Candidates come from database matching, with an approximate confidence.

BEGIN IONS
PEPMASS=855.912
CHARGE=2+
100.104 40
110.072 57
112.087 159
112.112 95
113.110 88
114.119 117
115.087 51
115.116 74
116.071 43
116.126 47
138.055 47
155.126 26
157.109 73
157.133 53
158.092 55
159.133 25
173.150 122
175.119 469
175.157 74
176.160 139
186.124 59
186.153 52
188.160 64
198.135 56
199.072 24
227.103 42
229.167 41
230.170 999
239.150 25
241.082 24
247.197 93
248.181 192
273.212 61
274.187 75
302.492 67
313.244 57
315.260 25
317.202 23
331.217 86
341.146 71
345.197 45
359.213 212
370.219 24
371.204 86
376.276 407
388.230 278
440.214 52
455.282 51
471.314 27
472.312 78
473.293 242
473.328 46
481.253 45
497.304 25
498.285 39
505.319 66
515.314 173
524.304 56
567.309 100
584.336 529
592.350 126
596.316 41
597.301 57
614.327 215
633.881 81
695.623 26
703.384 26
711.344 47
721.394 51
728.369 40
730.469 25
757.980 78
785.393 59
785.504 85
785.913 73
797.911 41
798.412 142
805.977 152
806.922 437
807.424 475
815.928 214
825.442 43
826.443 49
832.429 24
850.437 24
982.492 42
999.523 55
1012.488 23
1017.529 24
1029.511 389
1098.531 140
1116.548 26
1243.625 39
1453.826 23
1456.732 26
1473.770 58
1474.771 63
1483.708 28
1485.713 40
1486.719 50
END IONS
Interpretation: [TMT6plex]-ERS[Phospho]PFGNPENVR, probability 99%
Modifications: a TMT 6/10/11-plex tag on the N-terminus and phosphorylation on S3
Elemental formula: C67[13C]4H113N21[15N]O25P
Theoretical neutral mass: 1709.8089 Da
Explained intensity: 53%
Source protein: Dedicator of cytokinesis protein 6 (DOCK6, Q96HP0)
Location: 1341-1352
Taxon: Homo sapiens
Fragment annotation:
mz,ion
112.087,imm(R-NH3)
157.109,y1-H2O
158.092,y1-NH3
175.119,y1
230.170,intact tag
274.187,y2
331.217,a1
341.146,internal-NPE
359.213,b1
370.219,y3-H2O
371.204,y3-NH3
388.230,y3
440.214,internal-PENV
497.304,b2-H2O
498.285,b2-NH3
515.314,b2
584.336,b3-H3PO4
596.316,y5-H2O
597.301,y5-NH3
614.327,y5
711.344,y6-NH3
728.369,y6
785.393,y7
806.922,parent-H3PO4 2+
807.424,parent-H3PO4 2+ M+1
999.523,b7-H3PO4
1012.488,y9-NH3
1029.511,y9
1098.531,y10-H3PO4

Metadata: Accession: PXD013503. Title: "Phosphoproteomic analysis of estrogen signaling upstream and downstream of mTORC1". The origin of the sample is Homo sapiens. Experimental condition: strain: MCF-7; material: cells; mixed conditions: estrogen; estrogen plus rapamycin. Acquisition instrument: Q Exactive.